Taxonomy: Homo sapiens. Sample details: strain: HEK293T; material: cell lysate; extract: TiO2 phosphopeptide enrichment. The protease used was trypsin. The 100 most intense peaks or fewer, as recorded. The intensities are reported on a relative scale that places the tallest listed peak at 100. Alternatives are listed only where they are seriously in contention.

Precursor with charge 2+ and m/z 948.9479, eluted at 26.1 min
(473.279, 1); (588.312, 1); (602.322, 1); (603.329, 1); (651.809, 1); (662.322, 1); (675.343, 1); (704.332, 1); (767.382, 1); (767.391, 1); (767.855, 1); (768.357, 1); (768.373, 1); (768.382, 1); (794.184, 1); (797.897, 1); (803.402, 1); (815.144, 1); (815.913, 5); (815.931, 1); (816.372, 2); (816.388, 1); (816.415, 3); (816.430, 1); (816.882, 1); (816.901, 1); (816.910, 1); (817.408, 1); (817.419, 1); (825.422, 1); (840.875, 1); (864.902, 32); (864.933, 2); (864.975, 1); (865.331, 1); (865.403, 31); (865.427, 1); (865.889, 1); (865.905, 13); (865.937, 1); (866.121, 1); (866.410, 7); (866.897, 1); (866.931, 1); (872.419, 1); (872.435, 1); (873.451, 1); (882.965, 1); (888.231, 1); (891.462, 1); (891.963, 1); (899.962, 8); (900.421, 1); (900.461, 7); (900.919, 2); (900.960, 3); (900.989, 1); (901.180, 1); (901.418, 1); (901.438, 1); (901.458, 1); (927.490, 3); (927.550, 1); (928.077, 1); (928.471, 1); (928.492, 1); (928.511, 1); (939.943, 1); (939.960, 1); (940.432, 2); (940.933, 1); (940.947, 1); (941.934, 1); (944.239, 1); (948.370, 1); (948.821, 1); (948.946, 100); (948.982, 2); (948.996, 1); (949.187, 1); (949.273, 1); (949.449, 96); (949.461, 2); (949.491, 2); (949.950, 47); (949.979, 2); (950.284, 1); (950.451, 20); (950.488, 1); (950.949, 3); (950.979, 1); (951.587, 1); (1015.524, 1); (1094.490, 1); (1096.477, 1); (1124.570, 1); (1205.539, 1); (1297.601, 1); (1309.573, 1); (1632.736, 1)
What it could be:
  PAPPPQSQS(ph)PEVEQLGR	0.99
PTMs: phosphorylation on S9
Calculated mass: 1895.8779 Da
Bonds covered: 10 of 16
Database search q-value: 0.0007
Protein match: Nuclear pore complex protein Nup98-Nup96 (NUP98, P52948)
Residues: 926-942
Residues whose order the peaks leave open: P5-Q6, P10-V12, Q14-R17
Explained peaks: 473.279 = y4, 588.312 = b6, 602.322 = y5, 603.329 = y5 iso1, 675.343 = b7, 767.382 = y14-H3PO4++, 767.855 = y13++, 768.357 = y13++ iso1, 803.402 = b8, 815.913 = y15-H3PO4++, 816.372 = y14++, 864.902 = y15++, 872.419 = b9-H3PO4, 899.962 = precursor-H3PO4++, 900.421 = y16++, 900.461 = precursor-H3PO4++ iso1, 900.960 = precursor-H3PO4++ iso2, 927.490 = y8, 939.943 = precursor-H2O++, 940.432 = precursor-NH3++, 940.933 = precursor-NH3++ iso1, 948.946 = precursor++, 1094.490 = y9, 1124.570 = y10-H3PO4, 1205.539 = y10-NH3, 1309.573 = y11